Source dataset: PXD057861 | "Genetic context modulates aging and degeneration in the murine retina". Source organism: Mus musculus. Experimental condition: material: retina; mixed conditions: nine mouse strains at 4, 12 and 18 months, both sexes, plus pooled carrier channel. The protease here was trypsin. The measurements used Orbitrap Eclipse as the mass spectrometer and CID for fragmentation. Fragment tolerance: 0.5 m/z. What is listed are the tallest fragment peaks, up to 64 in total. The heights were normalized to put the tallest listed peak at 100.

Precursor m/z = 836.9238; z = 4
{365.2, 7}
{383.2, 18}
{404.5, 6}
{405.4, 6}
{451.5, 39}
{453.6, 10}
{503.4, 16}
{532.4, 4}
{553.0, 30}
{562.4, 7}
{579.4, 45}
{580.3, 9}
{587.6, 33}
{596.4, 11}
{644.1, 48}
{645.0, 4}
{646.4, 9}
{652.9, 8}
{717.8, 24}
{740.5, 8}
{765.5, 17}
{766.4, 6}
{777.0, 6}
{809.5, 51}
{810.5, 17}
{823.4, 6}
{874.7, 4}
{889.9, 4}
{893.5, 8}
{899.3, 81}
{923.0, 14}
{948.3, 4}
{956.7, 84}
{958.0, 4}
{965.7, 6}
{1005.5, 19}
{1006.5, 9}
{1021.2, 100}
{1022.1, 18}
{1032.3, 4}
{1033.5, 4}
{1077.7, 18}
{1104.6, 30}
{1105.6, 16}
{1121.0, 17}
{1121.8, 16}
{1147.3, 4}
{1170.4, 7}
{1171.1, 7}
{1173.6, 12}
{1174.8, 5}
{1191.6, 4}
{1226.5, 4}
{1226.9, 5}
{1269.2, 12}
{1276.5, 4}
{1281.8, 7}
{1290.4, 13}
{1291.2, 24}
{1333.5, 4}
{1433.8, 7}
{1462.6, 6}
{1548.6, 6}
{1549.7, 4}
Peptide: [+304.2071]-VQNYPVVSIEDPFDQDDWGAWQK[+304.2071] - 99%
Monoisotopic mass: 3343.6647 Da
Cleavages seen: 16 of 22
Species: Mus musculus
Neutral mass: 3343.666 Da
Specificity: one end was not made by the enzyme
Order taken from the database: P5-V6, D14-W18, G19-A20
Fragment annotation: {"y14²⁺": 1021.2, "y13²⁺": 956.7, "y12²⁺": 899.3, "b4": 809.5, "y2": 579.4, "y1": 451.5, "b7²⁺": 553.0, "b7": 1104.6, "b6": 1005.5, "y3²⁺": 383.2, "y15²⁺": 1077.7, "b4 isotope": 810.5, "y16²⁺": 1121.0, "y3": 765.5, "b6²⁺": 503.4, "b7 isotope": 1105.6, "b20²⁺": 1290.4, "b8-H2O": 1173.6, "b8²⁺": 596.4, "b3": 646.4, "b6 isotope": 1006.5, "y2 isotope": 580.3, "b9²⁺": 652.9, "y5": 893.5, "b20-H2O²⁺": 1281.8, "b10": 1433.8, "y2-NH3": 562.4, "y17²⁺": 1170.4, "y3 isotope": 766.4, "b1": 404.5, "b12²⁺": 823.4, "y10²⁺": 777.0, "b8-H2O isotope": 1174.8, "b8": 1191.6, "b2": 532.4, "y12-H2O²⁺": 889.9}